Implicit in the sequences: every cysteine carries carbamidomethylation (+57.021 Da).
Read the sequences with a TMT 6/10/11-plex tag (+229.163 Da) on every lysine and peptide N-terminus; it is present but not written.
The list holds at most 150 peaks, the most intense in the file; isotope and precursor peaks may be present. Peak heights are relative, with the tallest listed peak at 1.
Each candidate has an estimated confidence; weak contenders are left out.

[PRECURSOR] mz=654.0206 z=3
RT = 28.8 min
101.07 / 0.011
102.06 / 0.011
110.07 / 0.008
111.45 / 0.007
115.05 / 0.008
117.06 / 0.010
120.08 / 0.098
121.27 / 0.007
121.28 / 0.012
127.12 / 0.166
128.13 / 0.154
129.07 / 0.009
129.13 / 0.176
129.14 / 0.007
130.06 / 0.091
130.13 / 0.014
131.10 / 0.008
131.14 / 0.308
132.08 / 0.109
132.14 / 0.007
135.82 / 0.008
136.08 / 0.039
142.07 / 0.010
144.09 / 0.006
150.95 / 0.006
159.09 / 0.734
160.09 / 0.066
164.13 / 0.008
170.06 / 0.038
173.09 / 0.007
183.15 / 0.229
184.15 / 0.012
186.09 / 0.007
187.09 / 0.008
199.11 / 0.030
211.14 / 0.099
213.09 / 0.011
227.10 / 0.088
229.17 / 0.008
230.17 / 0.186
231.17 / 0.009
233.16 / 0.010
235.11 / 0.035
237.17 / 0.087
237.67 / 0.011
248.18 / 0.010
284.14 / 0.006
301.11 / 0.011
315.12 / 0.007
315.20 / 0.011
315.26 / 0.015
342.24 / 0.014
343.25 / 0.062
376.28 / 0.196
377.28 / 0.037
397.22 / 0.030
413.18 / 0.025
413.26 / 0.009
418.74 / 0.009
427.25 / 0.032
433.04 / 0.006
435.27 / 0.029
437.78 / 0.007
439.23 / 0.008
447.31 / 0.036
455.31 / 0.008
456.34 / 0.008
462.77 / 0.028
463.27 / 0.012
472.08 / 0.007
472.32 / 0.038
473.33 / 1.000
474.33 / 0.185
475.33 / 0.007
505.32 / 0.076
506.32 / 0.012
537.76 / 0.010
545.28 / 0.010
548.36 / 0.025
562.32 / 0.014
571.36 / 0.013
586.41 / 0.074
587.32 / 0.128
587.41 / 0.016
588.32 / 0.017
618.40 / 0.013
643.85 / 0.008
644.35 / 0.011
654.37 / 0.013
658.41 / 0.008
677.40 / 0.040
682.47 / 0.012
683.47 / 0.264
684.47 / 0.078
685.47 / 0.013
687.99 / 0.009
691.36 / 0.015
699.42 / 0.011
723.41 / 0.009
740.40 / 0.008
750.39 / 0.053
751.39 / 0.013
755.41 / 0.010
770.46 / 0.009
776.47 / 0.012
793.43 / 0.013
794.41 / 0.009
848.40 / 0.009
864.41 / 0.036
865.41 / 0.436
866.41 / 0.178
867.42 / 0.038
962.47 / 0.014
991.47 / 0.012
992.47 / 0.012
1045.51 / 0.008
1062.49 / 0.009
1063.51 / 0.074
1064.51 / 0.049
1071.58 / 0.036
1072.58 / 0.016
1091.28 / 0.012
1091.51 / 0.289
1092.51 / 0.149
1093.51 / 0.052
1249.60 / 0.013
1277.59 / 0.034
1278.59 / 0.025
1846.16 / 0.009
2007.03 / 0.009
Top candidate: IEDYDPEWPLPK (99%)
Mods: only the fixed ones
Calculated monoisotopic mass: 1959.0395 Da
Explained intensity: 81%
Bond coverage: 10 of 11
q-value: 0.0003
Neutral mass: 1959.040 Da
Residues the ladder does not order: E2-D3
Labelled peaks: 376.28 [y1] | 473.33 [y2] | 237.17 [y2 2+] | 586.41 [y3] | 683.47 [y4] | 342.24 [y4 2+] | 435.27 [y5 2+] | 343.25 [b1] | 587.32 [b3] | 750.39 [b4] | 865.41 [b5] | 962.47 [b6] | 1091.51 [b7] | 1277.59 [b8] | 455.31 [y2-H2O] | 315.26 [a1] | 1063.51 [a7] | 1249.60 [a8] | 183.15 [int(PL-CO)] | 199.11 [int(PE-CO)] | 211.14 [int(PL)] | 213.09 [int(DP)] | 227.10 [int(PE)] | 397.22 [int(WPL)] | 413.18 [int(PEW)] | 102.06 [immonium E] | 136.08 [immonium Y] | 159.09 [immonium W] | 230.17 [tag ion] | 127.12 [reporter] | 128.13 [reporter] | 129.13 [reporter] | 129.14 [reporter] | 130.13 [reporter] | 131.14 [reporter] | 132.14 [reporter isotope] | 160.09 [immonium W isotope] | 184.15 [int(PL-CO) isotope] | 231.17 [tag ion isotope] | 237.67 [y2 2+ isotope] | 377.28 [y1 isotope] | 474.33 [y2 isotope] | 475.33 [y2 2nd isotope] | 587.41 [y3 isotope] | 588.32 [b3 isotope] | 684.47 [y4 isotope] | 685.47 [y4 2nd isotope] | 751.39 [b4 isotope] | 866.41 [b5 isotope] | 867.42 [b5 2nd isotope] | 1064.51 [a7 isotope] | 1092.51 [b7 isotope] | 1278.59 [b8 isotope]

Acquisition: Biological source: Qipengyuania flava. Proteins were cut into peptides with trypsin. The fragmentation method was HCD, and the measurements were made on Q Exactive Plus.